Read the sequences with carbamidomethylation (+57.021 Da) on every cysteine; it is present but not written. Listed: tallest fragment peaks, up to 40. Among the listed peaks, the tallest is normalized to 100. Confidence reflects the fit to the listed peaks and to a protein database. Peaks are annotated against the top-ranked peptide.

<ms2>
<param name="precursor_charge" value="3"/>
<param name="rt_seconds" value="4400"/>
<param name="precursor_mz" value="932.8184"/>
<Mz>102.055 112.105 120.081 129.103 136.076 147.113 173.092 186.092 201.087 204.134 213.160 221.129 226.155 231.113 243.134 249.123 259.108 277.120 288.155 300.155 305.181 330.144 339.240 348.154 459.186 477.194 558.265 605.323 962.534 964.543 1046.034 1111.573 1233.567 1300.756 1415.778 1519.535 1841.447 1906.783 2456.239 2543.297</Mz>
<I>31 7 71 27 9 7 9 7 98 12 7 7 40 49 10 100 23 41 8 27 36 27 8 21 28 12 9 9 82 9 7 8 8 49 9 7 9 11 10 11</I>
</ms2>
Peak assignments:
147.113 y1
204.134 y2
305.181 y3
605.323 y6
962.534 y9
1300.756 y12
1415.778 y13
277.120 b2
348.154 b3
477.194 b4
129.103 y1-H2O
288.155 y3-NH3
1046.034 y19-NH3 2+
259.108 b2-H2O
330.144 b3-H2O
459.186 b4-H2O
102.055 a1
249.123 a2
173.092 internal-AE-CO
201.087 internal-AE
213.160 internal-VL
226.155 internal-PK
243.134 internal-LE
300.155 internal-AEV
339.240 internal-PKI
120.081 imm F
Shortlist:
1) EFAEVLESVTFEDPKIPLFSNVTGK - 90%
Monoisotopic mass: 2795.4269 Da
Precursor mass error: +2.3 ppm
Bond coverage: 10 of 24
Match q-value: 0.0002
Order not shown by the fragments: E1-F2, V5-E12, P14-I16, P17-F19, S20-V22

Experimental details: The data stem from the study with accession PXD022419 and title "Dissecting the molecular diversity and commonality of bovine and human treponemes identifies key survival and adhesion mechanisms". Conditions of this sample: organism: Treponema pedis; material: cell pellet. Enzyme used for proteolysis: trypsin. Acquisition was done on Q Exactive.